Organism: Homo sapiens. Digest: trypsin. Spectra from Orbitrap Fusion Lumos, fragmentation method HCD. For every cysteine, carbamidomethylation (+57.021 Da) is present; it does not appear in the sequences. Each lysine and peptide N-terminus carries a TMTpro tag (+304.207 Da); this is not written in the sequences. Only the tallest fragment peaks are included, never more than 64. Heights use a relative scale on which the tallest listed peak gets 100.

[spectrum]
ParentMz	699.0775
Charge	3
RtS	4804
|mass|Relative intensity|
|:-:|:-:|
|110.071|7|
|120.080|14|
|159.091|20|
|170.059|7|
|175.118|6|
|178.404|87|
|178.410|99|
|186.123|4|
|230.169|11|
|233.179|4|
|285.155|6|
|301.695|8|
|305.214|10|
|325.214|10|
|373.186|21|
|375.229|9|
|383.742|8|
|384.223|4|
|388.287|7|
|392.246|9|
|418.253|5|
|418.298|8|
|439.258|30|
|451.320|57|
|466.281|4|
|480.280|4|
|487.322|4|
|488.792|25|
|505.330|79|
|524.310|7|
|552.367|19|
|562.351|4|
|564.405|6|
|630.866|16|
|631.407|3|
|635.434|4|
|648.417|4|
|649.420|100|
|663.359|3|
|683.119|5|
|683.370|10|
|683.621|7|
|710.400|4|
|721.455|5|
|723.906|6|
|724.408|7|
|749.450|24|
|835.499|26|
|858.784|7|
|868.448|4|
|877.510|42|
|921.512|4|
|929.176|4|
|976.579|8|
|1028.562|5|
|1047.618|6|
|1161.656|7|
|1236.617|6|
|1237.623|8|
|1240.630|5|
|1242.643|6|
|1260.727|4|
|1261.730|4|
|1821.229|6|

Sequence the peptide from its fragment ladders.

The precursor appears at m/z 699.0775 with charge 3+; its neutral mass is 2094.211 Da.

Starting from water plus a proton (19.018), the y series reads from the C-terminus:
y1 451.320: +432.302 = K(+304.21)
y2 552.367: +101.047 = T
y3 649.420: +97.053 = P
y4 835.499: +186.079 = W
What remains between the final y ion and the whole peptide (MH+)? 1259.72 = an unassigned stretch

b series | from N-terminus | start H+ (1.007):
b1 392.246: +391.239 = S with the terminal +304.21
b2 505.330: +113.084 = L/I
b4 749.450: +244.120 = a gap consistent with F + P, or L/I + M
b5 877.510: +128.060 = Q
b6 976.579: +99.069 = V
b7 1047.618: +71.039 = A
b8 1161.656: +114.038 = N
b9 1260.727: +99.071 = V

Combined: SL[gap 244.120]QVANVWPTK. These steps give only the mass of each gap. Any L could be I.

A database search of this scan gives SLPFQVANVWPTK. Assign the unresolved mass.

244.120 = PF (calculated 244.121)
Peptide mass: 2094.212 Da (calculated).

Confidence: 0.99
Annotation:
mz,ion
451.320,y1+
552.367,y2+
649.420,y3+
325.214,y3++
835.499,y4+
418.253,y4++
392.246,b1+
505.330,b2+
749.450,b4+
877.510,b5+
976.579,b6+
1047.618,b7+
1161.656,b8+
1260.727,b9+
631.407,y3-H2O+
487.322,b2-H2O+
721.455,a4+
285.155,internal VAN
373.186,internal PFQ
384.223,internal VANV
120.080,immonium F
159.091,immonium W
305.214,whole tag
1261.730,b9+ isotope